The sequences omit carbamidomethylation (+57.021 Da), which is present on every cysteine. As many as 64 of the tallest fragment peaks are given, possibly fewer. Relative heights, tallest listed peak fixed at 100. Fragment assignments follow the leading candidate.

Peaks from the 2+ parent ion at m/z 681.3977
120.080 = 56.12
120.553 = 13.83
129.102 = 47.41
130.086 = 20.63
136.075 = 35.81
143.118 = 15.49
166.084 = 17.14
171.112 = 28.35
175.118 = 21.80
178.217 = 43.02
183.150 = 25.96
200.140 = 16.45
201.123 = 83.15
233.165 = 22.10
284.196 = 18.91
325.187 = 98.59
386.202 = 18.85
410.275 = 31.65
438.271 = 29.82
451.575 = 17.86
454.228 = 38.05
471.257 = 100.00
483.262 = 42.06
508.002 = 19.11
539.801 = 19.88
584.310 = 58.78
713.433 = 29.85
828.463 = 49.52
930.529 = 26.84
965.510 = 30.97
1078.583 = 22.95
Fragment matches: 143.12 = a2+, 171.11 = b2+, 175.12 = y1+, 284.20 = b3+, 325.19 = b6++, 483.26 = y8++, 539.80 = y9++, 713.43 = y6+, 828.46 = y7+, 965.51 = y8+, 1078.58 = y9+
Proposed peptides:
1. GLLLHDSIQIPR	99%
Elemental formula: C61H104N18O17 | Error: -1.3 ppm | Taxon: Homo sapiens | Precursor neutral mass: 1360.781 Da | Peptide ends: one end was not made by the enzyme

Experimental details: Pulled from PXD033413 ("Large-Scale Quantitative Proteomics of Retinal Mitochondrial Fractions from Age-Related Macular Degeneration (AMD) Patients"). Organism(s): Homo sapiens. Sample details: material: retinal pigment epithelium, organelle-enriched fraction; clinical group: no AMD (Minnesota Grading System stage 1). Protease for the digest: trypsin. Instrument: Orbitrap Fusion Lumos.